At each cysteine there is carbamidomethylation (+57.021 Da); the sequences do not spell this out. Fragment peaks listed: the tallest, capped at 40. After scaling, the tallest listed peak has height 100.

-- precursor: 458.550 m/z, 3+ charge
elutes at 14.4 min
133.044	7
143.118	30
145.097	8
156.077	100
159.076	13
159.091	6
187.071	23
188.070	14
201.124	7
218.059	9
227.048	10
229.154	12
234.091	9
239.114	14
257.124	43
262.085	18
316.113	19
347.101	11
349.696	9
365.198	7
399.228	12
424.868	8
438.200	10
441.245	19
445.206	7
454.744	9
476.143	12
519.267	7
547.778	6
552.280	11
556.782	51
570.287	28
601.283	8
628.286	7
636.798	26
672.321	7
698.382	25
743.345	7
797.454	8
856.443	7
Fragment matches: immonium C(cam) at 133.044, y1 at 156.077, int. GE-CO at 159.076, int. GE at 187.071, int. CG at 218.059, a2 at 234.091, y2-H2O at 239.114, y2 at 257.124, b2 at 262.085, int. GEE at 316.113, int. CGE at 347.101, y6²⁺ at 349.696, y7²⁺ at 399.228, y11³⁺ at 424.868, y4 at 441.245, y8-H2O²⁺ at 454.744, int. CGEE at 476.143, y9-H2O²⁺ at 519.267, y10-H2O²⁺ at 547.778, y5-H2O at 552.280, y10²⁺ at 556.782, y5 at 570.287, y11-NH3²⁺ at 628.286, y11²⁺ at 636.798, y6 at 698.382, y7 at 797.454
Match: TCGEEVKEAITH
Est. probability: 99%
Next best: none found
Elemental formula: C56H92N16O22S | Theoretical neutral mass: 1372.6293 Da | Share of listed intensity explained: 78% | Specificity: one end was not made by the enzyme

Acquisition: Protease: chymotrypsin. Setup: Q Exactive, HCD.